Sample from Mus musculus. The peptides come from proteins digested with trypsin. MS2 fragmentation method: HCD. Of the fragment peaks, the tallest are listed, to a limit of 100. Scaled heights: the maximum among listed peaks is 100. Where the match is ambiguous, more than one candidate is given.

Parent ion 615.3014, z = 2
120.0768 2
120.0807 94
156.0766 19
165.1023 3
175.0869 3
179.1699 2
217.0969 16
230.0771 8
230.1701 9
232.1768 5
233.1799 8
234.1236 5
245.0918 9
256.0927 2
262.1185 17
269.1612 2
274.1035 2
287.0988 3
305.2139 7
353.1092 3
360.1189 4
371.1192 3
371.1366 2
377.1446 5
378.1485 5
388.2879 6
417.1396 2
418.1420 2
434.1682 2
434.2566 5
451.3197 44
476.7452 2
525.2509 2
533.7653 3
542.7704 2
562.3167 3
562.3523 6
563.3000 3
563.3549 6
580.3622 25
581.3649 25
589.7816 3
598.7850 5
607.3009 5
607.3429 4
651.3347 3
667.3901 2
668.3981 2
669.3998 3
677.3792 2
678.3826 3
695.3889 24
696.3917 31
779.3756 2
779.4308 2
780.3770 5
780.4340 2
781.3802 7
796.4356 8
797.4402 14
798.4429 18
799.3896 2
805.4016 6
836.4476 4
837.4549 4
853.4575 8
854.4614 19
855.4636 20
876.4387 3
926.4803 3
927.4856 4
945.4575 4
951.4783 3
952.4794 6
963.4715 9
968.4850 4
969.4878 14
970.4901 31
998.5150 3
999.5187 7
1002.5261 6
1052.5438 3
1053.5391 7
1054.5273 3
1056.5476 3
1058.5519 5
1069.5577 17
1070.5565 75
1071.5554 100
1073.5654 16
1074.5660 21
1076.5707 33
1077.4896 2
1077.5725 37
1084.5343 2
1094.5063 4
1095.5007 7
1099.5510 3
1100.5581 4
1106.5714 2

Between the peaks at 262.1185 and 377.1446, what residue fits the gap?
The spacing comes out at 115.0261. That corresponds to aspartate (D), residue mass 115.0269.

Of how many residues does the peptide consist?
It has 8 residues.

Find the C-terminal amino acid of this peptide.
Lysine (K)

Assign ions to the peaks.
immonium F (120.0807), y1 (451.3197), y2 (580.3622), y3 (695.3889), b2 (262.1185), b2-NH3 (245.0918), y5 (853.4575), y4 (796.4356), whole tag (305.2139), y2-H2O (562.3523), a2 (234.1236), b3 (377.1446), y6 (968.4850), b3-NH3 (360.1189), int. NDG (287.0988), y3-H2O (677.3792), int. DGT (274.1035), b4 (434.1682), int. DGT-H2O (256.0927), b4-NH3 (417.1396)

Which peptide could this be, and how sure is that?
FNDGTDEK(+304.21)
Probability: 99%

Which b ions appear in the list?
b2, b3 and b4.

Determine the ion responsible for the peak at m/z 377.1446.
The signal at m/z 377.1446 is annotated b3: the first 3 residues (FND), charge 1+.